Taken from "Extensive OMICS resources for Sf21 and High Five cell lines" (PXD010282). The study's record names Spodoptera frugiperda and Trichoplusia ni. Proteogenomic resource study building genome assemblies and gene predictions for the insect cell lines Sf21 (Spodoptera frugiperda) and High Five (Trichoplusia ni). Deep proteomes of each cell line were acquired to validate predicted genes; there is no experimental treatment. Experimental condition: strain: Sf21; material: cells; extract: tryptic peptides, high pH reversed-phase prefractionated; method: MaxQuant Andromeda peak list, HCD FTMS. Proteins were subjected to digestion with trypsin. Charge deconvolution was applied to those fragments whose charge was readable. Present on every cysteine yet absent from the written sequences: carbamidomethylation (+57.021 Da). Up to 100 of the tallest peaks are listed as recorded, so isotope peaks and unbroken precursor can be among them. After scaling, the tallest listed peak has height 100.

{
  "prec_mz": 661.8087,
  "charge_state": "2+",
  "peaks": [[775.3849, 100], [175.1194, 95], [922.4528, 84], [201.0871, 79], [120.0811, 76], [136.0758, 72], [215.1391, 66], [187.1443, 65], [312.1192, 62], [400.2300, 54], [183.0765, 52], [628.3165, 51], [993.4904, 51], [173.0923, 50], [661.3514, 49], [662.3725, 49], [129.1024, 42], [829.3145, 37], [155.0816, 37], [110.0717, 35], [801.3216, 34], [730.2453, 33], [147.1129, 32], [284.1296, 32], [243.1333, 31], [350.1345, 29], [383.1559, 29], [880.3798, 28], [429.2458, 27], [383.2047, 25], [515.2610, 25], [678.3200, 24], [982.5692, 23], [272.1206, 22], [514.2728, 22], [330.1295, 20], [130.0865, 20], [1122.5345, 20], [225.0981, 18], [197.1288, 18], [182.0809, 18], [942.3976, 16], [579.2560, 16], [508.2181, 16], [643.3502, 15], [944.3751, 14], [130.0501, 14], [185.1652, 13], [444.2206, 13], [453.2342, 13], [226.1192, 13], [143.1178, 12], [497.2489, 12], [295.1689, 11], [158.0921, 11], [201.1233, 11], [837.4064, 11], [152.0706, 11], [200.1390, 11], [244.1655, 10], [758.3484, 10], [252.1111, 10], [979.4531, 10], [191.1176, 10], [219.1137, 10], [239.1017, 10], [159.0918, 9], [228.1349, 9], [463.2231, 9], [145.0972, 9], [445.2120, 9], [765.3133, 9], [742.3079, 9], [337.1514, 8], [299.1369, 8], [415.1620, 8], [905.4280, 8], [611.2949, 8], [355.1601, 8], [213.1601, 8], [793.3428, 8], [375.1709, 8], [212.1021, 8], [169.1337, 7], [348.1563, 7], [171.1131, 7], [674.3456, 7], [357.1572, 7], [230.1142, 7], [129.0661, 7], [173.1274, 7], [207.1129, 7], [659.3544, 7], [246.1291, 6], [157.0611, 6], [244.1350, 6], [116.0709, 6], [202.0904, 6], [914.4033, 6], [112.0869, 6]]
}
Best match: EAEAFFNNPQR
Probability correct: 99%
Modifications: none
Formula: C58H83N17O19
Theoretical neutral mass: 1321.6051 Da
Cleavages seen: 8 of 10
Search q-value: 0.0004
Measured neutral mass: 1321.603 Da
Ion assignments: 112.0869 = Imm-R-NH3 | 120.0811 = Imm-F | 158.0921 = y1-NH3 | 173.0923 = a2 | 175.1194 = y1 | 183.0765 = b2-H2O | 191.1176 = internal AF-CO | 201.0871 = b2 | 202.0904 = b2 iso1 | 212.1021 = internal NP | 219.1137 = internal AF | 226.1192 = internal PQ | 312.1192 = b3-H2O | 330.1295 = b3 | 348.1563 = internal EAF | 383.1559 = b4-H2O | 383.2047 = y3-NH3 | 400.2300 = y3 | 497.2489 = y8++ | 514.2728 = y4 | 611.2949 = y5-NH3 | 628.3165 = y5 | 775.3849 = y6 | 905.4280 = y7-NH3 | 922.4528 = y7 | 993.4904 = y8 | 1122.5345 = y9